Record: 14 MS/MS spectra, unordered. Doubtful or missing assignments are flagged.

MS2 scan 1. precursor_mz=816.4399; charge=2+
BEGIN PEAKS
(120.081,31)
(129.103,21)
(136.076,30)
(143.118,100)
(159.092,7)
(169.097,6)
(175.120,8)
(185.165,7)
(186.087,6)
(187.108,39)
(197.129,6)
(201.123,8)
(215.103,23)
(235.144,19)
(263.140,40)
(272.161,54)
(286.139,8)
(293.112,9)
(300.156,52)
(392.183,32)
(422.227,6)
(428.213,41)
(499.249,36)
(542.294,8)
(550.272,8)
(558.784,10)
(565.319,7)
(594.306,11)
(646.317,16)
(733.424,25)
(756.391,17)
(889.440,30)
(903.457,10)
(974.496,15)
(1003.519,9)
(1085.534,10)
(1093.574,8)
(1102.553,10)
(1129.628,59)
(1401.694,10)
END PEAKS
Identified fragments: 120.081 is Imm-F, 143.118 is a1, 186.087 is internal NA, 187.108 is internal VD-CO, 215.103 is internal VD, 272.161 is a2, 286.139 is internal AVD, 300.156 is b2, 428.213 is b3, 499.249 is b4, 550.272 is b9-NH3^2+, 558.784 is b9^2+, 594.306 is b10^2+, 646.317 is b5, 889.440 is b7, 1401.694 is b12
Candidate: [+57.0215]-LEQAFKDLNAVDVL
Certainty: 75%
Not ruled out: other (confidence 25%)

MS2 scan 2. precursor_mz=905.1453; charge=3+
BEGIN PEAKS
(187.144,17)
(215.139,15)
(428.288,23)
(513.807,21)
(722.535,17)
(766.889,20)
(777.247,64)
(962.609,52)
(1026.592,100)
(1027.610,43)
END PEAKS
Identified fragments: 187.144 is a2, 215.139 is b2, 428.288 is y4, 513.807 is y9^2+, 962.609 is y9-CH4SO, 1026.592 is y9
Candidate: TLLNPYFGEFGGQYVPQILM[+15.9949]PALK picked at isotope +1
Certainty: 60%
Not ruled out: other (confidence 40%)

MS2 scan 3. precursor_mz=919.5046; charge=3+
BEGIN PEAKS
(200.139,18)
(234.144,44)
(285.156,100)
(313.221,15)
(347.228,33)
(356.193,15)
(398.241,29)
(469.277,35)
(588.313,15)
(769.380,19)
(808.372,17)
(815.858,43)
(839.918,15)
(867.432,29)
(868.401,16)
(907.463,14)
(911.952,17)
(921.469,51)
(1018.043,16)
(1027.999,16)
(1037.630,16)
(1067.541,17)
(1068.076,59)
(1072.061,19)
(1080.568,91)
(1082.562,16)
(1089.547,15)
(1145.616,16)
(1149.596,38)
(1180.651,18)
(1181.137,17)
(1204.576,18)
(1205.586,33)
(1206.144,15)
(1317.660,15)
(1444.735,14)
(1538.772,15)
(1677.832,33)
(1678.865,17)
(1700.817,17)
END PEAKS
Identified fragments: nothing assigned
Candidate: unidentified

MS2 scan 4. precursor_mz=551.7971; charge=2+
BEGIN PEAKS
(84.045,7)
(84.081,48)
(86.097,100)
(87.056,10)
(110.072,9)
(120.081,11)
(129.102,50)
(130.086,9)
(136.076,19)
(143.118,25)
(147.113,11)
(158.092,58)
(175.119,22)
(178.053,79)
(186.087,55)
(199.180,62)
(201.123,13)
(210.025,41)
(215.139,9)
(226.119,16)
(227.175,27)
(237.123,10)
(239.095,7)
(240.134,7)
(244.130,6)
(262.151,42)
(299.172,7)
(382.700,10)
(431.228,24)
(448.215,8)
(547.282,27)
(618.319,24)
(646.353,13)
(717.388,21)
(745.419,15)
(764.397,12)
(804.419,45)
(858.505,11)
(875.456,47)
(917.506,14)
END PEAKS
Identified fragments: 86.097 is Imm-L/I, 87.056 is a1, 158.092 is a2, 175.119 is y1, 186.087 is b2, 201.123 is internal LS, 262.151 is y2, 299.172 is b3, 448.215 is y4, 547.282 is y5, 646.353 is y6, 717.388 is y7, 804.419 is y8, 917.506 is y9
Candidate: [+57.0215]-GALSAVVADSR
Certainty: 65%
Not ruled out: other (confidence 35%)

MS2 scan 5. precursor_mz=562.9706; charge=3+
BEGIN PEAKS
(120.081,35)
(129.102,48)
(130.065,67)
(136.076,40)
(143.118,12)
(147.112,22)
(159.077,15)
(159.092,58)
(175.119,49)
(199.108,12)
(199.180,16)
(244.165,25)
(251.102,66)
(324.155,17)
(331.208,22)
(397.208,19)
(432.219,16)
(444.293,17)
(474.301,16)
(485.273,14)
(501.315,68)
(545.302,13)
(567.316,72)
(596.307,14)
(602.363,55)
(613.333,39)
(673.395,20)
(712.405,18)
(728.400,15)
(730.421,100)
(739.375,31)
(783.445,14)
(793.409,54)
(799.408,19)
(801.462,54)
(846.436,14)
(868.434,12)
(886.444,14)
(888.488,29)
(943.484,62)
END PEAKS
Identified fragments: nothing assigned
Candidate: unidentified

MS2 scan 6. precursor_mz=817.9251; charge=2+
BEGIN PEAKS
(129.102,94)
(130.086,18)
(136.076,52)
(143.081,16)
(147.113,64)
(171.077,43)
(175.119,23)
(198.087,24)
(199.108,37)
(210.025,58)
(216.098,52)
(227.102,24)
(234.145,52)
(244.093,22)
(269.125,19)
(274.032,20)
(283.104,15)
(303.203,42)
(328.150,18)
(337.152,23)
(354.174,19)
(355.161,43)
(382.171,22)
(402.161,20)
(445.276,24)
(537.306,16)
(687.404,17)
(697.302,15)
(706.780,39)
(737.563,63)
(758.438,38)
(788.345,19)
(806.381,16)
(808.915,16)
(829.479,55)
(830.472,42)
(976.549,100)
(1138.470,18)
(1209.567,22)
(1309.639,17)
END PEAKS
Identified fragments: 129.102 is y1-H2O, 130.086 is y1-NH3, 147.113 is y1, 198.087 is b2-H2O, 216.098 is b2, 269.125 is b3-H2O, 303.203 is y3, 402.161 is b4, 445.276 is y5, 687.404 is y7, 758.438 is y8, 788.345 is b7-H2O, 806.381 is b7, 808.915 is p-H2O^2+, 829.479 is y9, 976.549 is y10
Candidate: [+57.0215]-GTADEKFAALEAAGVK
Certainty: 70%
Not ruled out: other (confidence 30%)

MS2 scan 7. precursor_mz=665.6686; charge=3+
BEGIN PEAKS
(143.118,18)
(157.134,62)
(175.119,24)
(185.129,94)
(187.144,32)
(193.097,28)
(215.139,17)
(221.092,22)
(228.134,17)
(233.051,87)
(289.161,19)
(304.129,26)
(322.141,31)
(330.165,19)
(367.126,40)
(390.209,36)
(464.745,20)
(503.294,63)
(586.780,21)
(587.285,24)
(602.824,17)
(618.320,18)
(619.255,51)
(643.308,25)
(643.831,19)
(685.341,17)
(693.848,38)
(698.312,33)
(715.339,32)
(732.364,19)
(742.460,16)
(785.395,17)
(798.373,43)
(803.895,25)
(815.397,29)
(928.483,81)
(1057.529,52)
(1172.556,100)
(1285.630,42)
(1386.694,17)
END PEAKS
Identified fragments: 157.134 is a2, 175.119 is y1, 185.129 is b2, 228.134 is internal AVG, 289.161 is y3, 304.129 is internal GYT-H2O, 322.141 is internal GYT, 330.165 is internal TLD, 390.209 is y4, 503.294 is y5, 618.320 is y6, 715.339 is y7-NH3, 732.364 is y7
Candidate: LAVGYTLDELM[+57.0215]NDITGGR
Certainty: 15%
Not ruled out: LAVGYTLDE[+57.0215]LMNDITGGR (confidence 10%); LAVGYTLD[+57.0215]ELMNDITGGR (confidence 5%); other (confidence 70%)
Positional isomers that this scan does not fully resolve.

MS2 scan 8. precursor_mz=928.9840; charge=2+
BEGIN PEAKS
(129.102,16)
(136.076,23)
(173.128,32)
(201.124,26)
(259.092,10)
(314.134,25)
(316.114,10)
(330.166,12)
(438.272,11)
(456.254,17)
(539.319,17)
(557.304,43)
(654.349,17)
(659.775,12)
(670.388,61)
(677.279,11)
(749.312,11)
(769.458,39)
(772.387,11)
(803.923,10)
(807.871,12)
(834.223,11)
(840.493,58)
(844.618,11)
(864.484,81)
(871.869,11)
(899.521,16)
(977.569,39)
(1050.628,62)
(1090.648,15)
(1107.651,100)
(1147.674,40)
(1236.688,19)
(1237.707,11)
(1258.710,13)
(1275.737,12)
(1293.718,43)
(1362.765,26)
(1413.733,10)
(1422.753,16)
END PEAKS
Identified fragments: 129.102 is y1-H2O, 136.076 is Imm-Y, 314.134 is b3-H2O, 330.166 is internal IDT, 438.272 is y3, 539.319 is y4, 654.349 is y5, 749.312 is b7-H2O, 864.484 is y7, 977.569 is y8, 1090.648 is y9, 1147.674 is y10, 1258.710 is y11-NH3, 1275.737 is y11, 1362.765 is y12
Candidate: ETTYSQGILPIDTYKK
Certainty: 99%
Not ruled out: -
Matched intensity: 35%; Bond coverage: 9 of 15; Residues the ladder does not order: E1-Y4, P10-I11, Y14-K16

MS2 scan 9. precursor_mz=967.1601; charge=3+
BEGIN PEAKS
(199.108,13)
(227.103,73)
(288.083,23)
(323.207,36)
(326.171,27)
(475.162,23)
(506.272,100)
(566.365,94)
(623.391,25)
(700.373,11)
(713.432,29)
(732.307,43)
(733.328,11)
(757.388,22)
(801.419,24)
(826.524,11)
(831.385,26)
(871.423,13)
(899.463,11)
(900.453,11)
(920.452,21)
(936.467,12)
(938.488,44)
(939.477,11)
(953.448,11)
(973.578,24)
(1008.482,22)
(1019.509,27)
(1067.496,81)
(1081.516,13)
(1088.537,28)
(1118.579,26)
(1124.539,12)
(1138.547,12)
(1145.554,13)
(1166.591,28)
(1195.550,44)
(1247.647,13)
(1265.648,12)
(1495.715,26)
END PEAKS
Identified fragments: 506.272 is y4, 757.388 is b7, 920.452 is b8, 1019.509 is b9, 1067.496 is y8, 1118.579 is b10, 1138.547 is y9, 1195.550 is y10
Candidate: [+57.0215]-VKDSNGVYVVPAFTGLGAPYWDPYAR
Certainty: 15%
Not ruled out: VK[+57.0215]DSNGVYVVPAFTGLGAPYWDPYAR (confidence 10%); VKD[+57.0215]SNGVYVVPAFTGLGAPYWDPYAR (confidence 5%); other (confidence 70%)
Positional isomers that this scan does not fully resolve.

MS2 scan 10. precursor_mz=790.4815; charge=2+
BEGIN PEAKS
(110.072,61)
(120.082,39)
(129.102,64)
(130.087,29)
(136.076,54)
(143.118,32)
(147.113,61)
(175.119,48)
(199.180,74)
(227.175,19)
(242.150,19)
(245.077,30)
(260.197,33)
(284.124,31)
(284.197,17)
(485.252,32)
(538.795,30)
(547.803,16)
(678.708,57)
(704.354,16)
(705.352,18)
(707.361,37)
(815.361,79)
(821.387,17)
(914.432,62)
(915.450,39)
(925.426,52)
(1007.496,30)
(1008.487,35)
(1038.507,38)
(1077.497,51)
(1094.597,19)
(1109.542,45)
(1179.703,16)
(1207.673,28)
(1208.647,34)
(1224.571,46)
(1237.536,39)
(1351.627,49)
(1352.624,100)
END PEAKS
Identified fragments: 129.102 is y1-H2O, 130.087 is y1-NH3, 143.118 is a1, 147.113 is y1, 242.150 is b2, 260.197 is y2, 538.795 is b10-H2O^2+, 547.803 is b10^2+, 1094.597 is b10, 1207.673 is b11
Candidate: [+57.0215]-IAEVRPQVSGIILK
Certainty: 30%
Not ruled out: other (confidence 70%)

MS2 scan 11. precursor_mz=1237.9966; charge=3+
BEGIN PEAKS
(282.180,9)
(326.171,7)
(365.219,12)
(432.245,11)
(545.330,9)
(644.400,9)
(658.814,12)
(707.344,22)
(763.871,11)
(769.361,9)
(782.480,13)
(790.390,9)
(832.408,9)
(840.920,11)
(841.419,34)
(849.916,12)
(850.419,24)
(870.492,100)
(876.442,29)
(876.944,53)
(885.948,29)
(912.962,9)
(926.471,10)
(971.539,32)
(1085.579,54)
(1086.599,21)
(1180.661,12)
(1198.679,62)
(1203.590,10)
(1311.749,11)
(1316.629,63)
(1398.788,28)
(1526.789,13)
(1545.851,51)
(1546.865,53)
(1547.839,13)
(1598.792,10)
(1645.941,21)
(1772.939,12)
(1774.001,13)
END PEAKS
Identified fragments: nothing assigned
Candidate: none found

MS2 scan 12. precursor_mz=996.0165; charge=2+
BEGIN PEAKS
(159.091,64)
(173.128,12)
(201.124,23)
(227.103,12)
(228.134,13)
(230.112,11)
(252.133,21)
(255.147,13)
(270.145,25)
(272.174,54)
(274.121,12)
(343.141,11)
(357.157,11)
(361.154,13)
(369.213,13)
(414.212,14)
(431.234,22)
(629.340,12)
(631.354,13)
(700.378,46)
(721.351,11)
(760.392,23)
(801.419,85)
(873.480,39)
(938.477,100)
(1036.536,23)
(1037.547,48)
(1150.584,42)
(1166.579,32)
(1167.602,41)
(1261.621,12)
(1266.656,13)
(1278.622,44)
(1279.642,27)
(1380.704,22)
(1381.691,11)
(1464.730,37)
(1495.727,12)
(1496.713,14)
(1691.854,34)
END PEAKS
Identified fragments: nothing assigned
Candidate: no peptide assigned

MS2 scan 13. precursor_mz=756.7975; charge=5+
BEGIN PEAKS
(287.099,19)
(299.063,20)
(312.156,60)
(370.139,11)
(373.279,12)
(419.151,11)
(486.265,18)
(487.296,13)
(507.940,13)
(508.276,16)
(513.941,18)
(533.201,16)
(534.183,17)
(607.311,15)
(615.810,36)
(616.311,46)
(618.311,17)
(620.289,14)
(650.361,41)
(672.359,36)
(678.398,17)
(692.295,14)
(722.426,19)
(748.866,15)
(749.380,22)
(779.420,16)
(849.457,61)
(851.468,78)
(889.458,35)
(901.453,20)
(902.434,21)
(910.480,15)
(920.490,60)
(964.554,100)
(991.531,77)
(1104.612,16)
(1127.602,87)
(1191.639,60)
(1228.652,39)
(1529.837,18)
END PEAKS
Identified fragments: 312.156 is internal PVD, 487.296 is y4, 650.361 is y5, 849.457 is y7, 920.490 is y8, 991.531 is y9, 1104.612 is y10, 1191.639 is y11, 1529.837 is y14
Candidate: QAN[+0.9840]PAM[+15.9949]KGPIPVDLLTASGSGLDPQISLAAAQYQLAR
Certainty: 45%
Not ruled out: QANPAM[+15.9949]KGPIPVDLLTASGSGLDPQISLAAAQYQLAR picked at isotope +1 (confidence 5%); Q[+0.9840]ANPAM[+15.9949]KGPIPVDLLTASGSGLDPQISLAAAQYQLAR (confidence 5%); other (confidence 45%)
The extra dalton could be deamidation or an isotope peak.

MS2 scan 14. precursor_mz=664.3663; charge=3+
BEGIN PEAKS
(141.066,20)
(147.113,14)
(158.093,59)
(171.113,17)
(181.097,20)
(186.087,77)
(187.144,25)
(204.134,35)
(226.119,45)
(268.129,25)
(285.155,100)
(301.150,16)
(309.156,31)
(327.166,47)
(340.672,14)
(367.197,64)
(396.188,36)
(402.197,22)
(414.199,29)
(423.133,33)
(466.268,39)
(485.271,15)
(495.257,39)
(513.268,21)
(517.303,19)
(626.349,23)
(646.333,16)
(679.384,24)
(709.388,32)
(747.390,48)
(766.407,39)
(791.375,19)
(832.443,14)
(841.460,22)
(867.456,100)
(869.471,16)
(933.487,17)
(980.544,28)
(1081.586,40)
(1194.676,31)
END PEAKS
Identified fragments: nothing assigned
Candidate: no confident match

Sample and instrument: Proteins were digested with trypsin. Instrument = Q Exactive HF; fragmentation = HCD.